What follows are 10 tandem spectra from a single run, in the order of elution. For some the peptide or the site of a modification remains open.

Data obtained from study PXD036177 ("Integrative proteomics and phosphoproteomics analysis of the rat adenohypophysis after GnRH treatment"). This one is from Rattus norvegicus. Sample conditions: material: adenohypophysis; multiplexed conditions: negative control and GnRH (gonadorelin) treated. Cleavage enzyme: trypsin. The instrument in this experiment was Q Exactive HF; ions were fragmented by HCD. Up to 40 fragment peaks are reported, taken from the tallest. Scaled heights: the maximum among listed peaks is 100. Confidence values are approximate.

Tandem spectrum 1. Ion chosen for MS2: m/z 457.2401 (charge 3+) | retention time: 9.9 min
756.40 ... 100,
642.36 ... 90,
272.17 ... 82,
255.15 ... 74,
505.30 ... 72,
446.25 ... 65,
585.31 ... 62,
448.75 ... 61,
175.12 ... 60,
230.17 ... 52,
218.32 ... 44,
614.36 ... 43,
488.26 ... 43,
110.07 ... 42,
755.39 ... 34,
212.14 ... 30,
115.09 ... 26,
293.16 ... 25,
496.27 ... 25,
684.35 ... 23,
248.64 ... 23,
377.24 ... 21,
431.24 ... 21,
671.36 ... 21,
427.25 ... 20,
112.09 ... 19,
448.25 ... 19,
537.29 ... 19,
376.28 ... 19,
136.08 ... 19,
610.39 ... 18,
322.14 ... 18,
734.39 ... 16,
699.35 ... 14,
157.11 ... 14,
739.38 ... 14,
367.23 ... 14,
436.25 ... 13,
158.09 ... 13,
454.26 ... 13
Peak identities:
112.09	imm. R-NH3
157.11	y1-H2O
158.09	y1-NH3
175.12	y1
230.17	tag ion
293.16	y7^2
431.24	y5
446.25	b2
488.26	y6
585.31	y7
671.36	b4
699.35	y8
Sequence: (tmt)-SEPQNPGGAAGR [very strong]
Precursor error: +2.6 ppm

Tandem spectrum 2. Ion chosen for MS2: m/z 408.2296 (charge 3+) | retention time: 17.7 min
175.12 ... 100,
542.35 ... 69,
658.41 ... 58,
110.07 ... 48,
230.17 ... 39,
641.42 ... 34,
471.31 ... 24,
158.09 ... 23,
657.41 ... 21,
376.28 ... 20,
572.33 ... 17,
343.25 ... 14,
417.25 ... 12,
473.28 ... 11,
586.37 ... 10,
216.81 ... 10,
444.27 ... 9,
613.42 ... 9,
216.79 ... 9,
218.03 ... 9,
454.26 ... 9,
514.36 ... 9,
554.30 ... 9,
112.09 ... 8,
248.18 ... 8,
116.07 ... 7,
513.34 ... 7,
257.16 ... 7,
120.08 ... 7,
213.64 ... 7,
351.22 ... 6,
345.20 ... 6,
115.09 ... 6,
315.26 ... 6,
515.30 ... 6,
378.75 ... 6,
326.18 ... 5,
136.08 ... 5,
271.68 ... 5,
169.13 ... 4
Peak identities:
110.07	imm. H
112.09	imm. R-NH3
158.09	y1-NH3
175.12	y1
230.17	tag ion
326.18	y5^2
345.20	b1
417.25	y3
444.27	b2
515.30	b3
554.30	y4
572.33	b4
Sequence: (tmt)-DVAGPHLER [very strong]
Precursor error: +0.1 ppm

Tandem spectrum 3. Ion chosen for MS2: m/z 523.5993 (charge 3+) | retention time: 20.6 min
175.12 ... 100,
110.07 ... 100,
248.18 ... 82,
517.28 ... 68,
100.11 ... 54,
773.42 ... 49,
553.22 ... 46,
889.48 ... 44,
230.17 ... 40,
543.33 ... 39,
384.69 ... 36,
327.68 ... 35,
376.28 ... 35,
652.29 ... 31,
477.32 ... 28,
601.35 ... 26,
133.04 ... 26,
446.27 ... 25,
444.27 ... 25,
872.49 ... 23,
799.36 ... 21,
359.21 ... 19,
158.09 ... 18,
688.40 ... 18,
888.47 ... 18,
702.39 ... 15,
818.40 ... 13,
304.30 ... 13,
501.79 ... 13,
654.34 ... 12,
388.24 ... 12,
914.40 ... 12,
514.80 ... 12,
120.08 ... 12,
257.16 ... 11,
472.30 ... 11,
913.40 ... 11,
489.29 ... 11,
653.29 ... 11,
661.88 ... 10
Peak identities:
133.04	imm. C(cam)
230.17	tag ion
376.28	y1
444.27	b2
477.32	y2
543.33	b3
Sequence: (tmt)-DVVC(cam)DNC(cam)TK(tmt) [strong]
Precursor error: +1.3 ppm

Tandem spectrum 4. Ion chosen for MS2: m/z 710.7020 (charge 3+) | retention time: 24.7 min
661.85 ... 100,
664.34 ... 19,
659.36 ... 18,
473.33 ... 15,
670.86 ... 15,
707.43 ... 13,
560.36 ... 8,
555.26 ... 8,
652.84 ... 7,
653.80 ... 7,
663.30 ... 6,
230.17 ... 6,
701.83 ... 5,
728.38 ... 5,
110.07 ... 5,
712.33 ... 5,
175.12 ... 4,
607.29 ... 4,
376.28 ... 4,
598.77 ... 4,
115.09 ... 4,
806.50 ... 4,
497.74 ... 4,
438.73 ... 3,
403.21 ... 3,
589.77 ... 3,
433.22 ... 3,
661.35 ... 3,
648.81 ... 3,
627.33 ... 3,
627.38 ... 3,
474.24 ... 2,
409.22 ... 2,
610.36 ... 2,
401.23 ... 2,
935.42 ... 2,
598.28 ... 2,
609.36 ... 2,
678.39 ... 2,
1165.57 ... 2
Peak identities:
110.07	imm. H
230.17	tag ion
376.28	y1
401.23	b2
433.22	b6^2
473.33	y2
497.74	b7^2
555.26	b8^2
560.36	y3
589.77	b9-H2O^2
598.77	b9^2
627.33	b4
653.80	b10-H2O^2
707.43	y4
712.33	b11^2
728.38	b5
806.50	y5
Sequence: (tmt)-GNPETHEDSQVFSPK(tmt) [very strong]
Precursor error: +2.2 ppm

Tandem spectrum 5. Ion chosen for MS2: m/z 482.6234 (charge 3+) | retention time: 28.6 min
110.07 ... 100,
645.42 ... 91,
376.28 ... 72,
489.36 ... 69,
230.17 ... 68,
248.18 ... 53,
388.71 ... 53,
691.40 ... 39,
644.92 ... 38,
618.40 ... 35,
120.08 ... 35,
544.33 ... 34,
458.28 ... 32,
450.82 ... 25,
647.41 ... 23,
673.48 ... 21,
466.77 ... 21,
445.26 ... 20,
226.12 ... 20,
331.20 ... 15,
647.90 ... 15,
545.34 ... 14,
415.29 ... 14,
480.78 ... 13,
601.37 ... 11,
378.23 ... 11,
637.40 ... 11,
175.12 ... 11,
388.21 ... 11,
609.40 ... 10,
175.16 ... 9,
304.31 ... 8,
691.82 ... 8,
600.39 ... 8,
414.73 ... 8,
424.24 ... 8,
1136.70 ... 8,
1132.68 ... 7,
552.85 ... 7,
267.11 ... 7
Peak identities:
110.07	imm. H
120.08	imm. F
230.17	tag ion
267.11	internal-HE
376.28	y1
378.23	y4^2
414.73	b6^2
445.26	b3
489.36	y2
544.33	b4
600.39	y3-H2O
618.40	y3
691.40	b5
Sequence: (tmt)-GSAVFHEIK(tmt) [very strong]
Precursor error: +2.7 ppm

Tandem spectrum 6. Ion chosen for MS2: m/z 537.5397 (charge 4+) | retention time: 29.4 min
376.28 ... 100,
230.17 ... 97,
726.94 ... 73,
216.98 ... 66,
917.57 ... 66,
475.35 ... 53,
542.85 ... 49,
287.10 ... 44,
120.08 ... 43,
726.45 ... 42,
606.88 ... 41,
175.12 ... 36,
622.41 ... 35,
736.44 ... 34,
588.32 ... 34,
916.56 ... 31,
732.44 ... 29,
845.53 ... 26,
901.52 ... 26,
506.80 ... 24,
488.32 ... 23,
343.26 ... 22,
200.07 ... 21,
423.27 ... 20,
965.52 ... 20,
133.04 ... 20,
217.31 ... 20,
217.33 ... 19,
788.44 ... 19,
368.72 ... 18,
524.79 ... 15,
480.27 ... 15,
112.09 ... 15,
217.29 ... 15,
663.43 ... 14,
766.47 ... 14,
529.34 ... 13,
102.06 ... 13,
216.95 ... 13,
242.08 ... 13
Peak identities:
102.06	imm. E
120.08	imm. F
133.04	imm. C(cam)
230.17	tag ion
368.72	b5^2
376.28	y1
475.35	y2
480.27	b8-H2O^2
524.79	b9^2
622.41	y3
736.44	b5
Sequence: (tmt)-AHIANPSGASTEC(cam)FVK(tmt) [strong]
Precursor error: +2.3 ppm

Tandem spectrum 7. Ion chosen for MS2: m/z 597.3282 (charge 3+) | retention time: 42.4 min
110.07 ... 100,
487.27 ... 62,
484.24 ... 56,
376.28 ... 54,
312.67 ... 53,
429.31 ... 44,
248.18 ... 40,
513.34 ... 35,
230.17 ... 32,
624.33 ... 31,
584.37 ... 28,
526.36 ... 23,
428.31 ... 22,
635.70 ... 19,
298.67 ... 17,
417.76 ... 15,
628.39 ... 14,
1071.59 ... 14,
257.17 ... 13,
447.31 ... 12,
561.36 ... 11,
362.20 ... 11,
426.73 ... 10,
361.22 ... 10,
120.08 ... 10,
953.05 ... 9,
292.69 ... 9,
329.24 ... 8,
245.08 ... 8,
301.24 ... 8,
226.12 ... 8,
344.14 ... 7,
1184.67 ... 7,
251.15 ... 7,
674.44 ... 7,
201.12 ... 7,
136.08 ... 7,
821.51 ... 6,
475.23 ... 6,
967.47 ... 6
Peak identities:
110.07	imm. H
230.17	tag ion
628.39	b4
Sequence: (tmt)-DLGLLPEDGEPHLR [weak] or (tmt)-VTFSC(cam)AAGLGQRHR with an M+1 precursor [very weak]
More than one sequence is compatible with the scan.

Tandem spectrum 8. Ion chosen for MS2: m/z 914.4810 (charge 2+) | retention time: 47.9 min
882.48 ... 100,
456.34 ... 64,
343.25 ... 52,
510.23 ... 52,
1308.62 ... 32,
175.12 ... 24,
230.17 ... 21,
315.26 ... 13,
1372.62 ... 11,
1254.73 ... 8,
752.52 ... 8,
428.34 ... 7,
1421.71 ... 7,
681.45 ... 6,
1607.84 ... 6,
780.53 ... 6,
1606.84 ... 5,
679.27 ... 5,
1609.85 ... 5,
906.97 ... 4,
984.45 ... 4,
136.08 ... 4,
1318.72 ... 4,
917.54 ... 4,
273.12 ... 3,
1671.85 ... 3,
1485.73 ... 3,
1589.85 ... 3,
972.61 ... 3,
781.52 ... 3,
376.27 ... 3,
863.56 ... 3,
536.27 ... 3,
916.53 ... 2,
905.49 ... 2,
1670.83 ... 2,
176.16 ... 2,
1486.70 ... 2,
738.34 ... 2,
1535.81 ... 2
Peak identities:
136.08	imm. Y
175.12	y1
230.17	tag ion
273.12	y2-NH3
315.26	a1
343.25	b1
428.34	a2
456.34	b2
510.23	y4
681.45	b4
738.34	y6
863.56	b6-CH4SO
882.48	prec-CH4SO^2
984.45	y8-CH4SO
1254.73	b9-CH4SO
1308.62	y11-CH4SO
1318.72	b9
1372.62	y11
1421.71	y12-CH4SO
1589.85	b12-CH4SO
Sequence: (tmt)-LLPQVM(ox)YLDGYDR [very strong]
Precursor error: +1.9 ppm

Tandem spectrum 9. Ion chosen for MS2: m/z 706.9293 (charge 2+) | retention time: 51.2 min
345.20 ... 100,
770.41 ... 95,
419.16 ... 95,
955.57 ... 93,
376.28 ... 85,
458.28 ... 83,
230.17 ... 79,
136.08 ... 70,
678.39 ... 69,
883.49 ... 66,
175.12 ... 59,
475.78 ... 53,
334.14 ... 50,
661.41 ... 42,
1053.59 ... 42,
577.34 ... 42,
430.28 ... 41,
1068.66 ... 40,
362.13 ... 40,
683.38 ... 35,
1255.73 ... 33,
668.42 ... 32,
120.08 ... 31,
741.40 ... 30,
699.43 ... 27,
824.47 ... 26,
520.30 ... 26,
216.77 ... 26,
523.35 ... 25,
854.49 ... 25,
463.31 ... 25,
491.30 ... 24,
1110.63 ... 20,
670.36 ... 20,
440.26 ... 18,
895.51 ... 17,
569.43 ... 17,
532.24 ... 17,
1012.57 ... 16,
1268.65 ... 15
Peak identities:
175.12	y1
230.17	tag ion
345.20	b1
430.28	a2
458.28	b2
668.42	b4
955.57	y8
1012.57	b7
1068.66	y9
Sequence: (tmt)-DIPIWGTLIR [very strong]
Precursor error: +3.6 ppm

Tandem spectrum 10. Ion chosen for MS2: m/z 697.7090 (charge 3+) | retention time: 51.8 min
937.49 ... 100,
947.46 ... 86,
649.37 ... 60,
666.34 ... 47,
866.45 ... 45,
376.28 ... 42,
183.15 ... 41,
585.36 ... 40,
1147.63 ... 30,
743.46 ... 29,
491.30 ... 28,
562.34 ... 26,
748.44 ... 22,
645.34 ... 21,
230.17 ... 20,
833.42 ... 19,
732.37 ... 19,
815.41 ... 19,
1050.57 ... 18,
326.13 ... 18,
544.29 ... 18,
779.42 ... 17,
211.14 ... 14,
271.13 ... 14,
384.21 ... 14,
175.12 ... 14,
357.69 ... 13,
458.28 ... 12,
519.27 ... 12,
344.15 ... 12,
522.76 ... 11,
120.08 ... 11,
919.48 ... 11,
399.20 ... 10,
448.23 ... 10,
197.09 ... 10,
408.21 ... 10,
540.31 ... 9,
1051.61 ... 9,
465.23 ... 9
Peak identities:
197.09	b2-H2O
230.17	tag ion
326.13	b3-H2O
344.15	b3
376.28	y1
491.30	y2
562.34	y3
649.37	y4
748.44	y5
Sequence: (ac)-ATESTATAAIAAELVSADK(tmt) [strong]
Precursor error: +5.1 ppm
Likely also present: (tmt)-GQETSTNPIASIFAWSR (3+, m/z 698.70): y1 175.12, y3 448.23, y4 519.27, b3 544.29, b4 645.34, y5 666.34, b5 732.37, y6 779.42, b6 833.42, y7 866.45, y8 937.49, b7 947.46, y9 1050.57, y10 1147.63